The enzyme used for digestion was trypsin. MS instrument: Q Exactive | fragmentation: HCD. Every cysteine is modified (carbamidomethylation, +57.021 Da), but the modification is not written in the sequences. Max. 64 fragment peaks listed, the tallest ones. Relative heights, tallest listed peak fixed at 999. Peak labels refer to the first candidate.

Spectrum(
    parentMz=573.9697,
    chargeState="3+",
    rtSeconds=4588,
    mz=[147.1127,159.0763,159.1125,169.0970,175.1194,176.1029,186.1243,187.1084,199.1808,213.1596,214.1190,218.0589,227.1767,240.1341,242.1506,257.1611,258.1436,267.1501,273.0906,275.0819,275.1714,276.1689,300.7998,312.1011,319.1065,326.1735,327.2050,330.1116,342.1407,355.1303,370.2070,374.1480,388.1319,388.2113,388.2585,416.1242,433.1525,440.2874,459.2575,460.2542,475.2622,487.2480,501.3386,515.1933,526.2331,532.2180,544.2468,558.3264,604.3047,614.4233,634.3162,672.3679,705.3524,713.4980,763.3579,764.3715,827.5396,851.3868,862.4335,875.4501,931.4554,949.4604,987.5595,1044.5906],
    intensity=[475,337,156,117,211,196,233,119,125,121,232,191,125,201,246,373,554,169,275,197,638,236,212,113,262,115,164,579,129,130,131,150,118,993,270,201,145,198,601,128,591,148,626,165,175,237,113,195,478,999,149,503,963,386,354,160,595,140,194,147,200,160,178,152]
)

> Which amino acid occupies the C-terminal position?
K = lysine.

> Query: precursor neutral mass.
It comes to 1718.887 Da, via (m/z − 1.00728) × 3.

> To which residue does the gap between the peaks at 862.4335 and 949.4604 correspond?
The gap comes to 87.0269. The residue that fits is serine (S), residue mass 87.0320.

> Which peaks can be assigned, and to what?
147.1127 = y1, 388.2113 = y4, 459.2575 = y5, 558.3264 = y6, 672.3679 = y7, 487.2480 = b4, 634.3162 = b5, 763.3579 = b6, 862.4335 = b7, 949.4604 = b8, 370.2070 = y4-H2O, 931.4554 = b8-H2O

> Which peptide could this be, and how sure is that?
KTEQFEVSVNVAPGSK
P(correct): 99%

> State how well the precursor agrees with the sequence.
The calculated m/z is 573.9686, so the error is +1.9 ppm.

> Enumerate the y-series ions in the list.
y1, y4, y5, y6 and y7.